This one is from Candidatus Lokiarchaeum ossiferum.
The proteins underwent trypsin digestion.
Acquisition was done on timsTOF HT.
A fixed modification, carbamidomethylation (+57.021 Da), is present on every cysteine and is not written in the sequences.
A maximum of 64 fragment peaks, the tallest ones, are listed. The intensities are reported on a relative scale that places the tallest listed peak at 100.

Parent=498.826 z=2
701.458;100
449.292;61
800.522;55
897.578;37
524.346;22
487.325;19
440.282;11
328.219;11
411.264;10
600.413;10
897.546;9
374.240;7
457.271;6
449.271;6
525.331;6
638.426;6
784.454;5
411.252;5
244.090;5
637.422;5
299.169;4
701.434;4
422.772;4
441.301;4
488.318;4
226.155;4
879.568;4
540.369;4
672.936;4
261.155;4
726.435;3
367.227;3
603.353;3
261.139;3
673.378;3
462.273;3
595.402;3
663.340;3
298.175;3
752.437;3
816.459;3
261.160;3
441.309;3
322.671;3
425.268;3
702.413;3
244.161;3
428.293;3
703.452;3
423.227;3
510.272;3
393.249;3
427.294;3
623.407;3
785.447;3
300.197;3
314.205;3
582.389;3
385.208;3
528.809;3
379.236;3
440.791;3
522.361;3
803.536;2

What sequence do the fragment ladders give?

For the precursor at m/z 498.826 in charge state 2+, the neutral mass is 995.637 Da.

y series, reading in from the C-terminus, initial value water plus a proton (19.018):
y2 261.155: +242.137 = a gap, perhaps E + L/I, or K + N
y3 374.240: +113.085 = L/I
y4 487.325: +113.085 = L/I
y5 600.413: +113.088 = L/I
y6 701.458: +101.045 = T
y7 800.522: +99.064 = V
y8 897.578: +97.056 = P
Gap from the last y ion to MH+: 99.07 = V

Partial sequence: VPVTLLL[242.137 Da]. Each L may be isoleucine.

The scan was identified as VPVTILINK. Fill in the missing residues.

242.137: NK, 242.138 by calculation
The whole peptide comes to 995.638 Da, against 995.637 measured.

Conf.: 99%
Fragment annotation: y4(2+) = 244.16, y2 = 261.16, internal PVT = 298.18, internal VTI = 314.21, y3 = 374.24, b4-H2O = 379.24, internal PVTI = 411.26, internal VTIL = 427.29, y8-H2O(2+) = 440.28, internal TILI = 441.31, y8(2+) = 449.29, y4 = 487.33, internal PVTIL = 524.35, y5 = 600.41, b6 = 623.41, y6 = 701.46, y7 = 800.52, y8-H2O = 879.57, y8 = 897.58